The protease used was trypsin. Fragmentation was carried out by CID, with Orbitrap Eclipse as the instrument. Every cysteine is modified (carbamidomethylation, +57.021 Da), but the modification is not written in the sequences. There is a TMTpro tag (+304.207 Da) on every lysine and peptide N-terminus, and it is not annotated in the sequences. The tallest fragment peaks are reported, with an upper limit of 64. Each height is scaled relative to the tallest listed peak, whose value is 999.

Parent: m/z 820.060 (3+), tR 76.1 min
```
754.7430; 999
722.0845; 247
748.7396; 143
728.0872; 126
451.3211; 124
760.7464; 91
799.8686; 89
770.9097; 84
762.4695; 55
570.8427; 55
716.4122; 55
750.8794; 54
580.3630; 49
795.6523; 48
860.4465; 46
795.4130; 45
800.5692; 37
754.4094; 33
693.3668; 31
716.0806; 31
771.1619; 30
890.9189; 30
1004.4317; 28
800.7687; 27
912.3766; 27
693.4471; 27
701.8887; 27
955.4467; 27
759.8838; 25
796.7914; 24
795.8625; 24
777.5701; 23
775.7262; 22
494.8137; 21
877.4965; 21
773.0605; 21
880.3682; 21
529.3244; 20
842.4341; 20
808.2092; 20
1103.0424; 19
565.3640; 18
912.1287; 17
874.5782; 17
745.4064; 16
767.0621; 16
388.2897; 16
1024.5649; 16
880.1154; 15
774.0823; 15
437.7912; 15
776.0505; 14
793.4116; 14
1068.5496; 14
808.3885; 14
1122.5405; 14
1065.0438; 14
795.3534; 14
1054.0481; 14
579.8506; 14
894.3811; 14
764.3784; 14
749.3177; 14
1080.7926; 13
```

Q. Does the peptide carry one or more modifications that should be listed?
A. Yes, it is modified: phosphorylation on S4, phosphorylation on T5 and phosphorylation on S8.

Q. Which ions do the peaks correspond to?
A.
- 451.3211: y1 +K
- 580.3630: y2 +E
- 693.4471: y3 +L
- 860.4465: y4 +S(ph)
- 1122.5405: y6 +FD
- 874.5782: b2 +KH
- 437.7912: b2^2
- 494.8137: b3^2 +N
- 799.8686: b7^2
- 1004.4317: b10^2 +S(ph)LE
- 762.4695: y4-H3PO4
- 842.4341: y4-H2O
- 877.4965: y5-H3PO4
- 1024.5649: y6-H3PO4
- 529.3244: b4-H3PO4^2
- 693.3668: b6-H3PO4^2
- 750.8794: b7-H3PO4^2
- 890.9189: b9-H3PO4^2
- 955.4467: b10-H3PO4^2

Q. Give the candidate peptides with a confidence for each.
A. KHNS(ph)T(ph)FDS(ph)LEK
Conf.: confident

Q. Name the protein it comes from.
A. Uncharacterized protein (PF3D7_0606000, C6KSQ8), residues 373 to 383.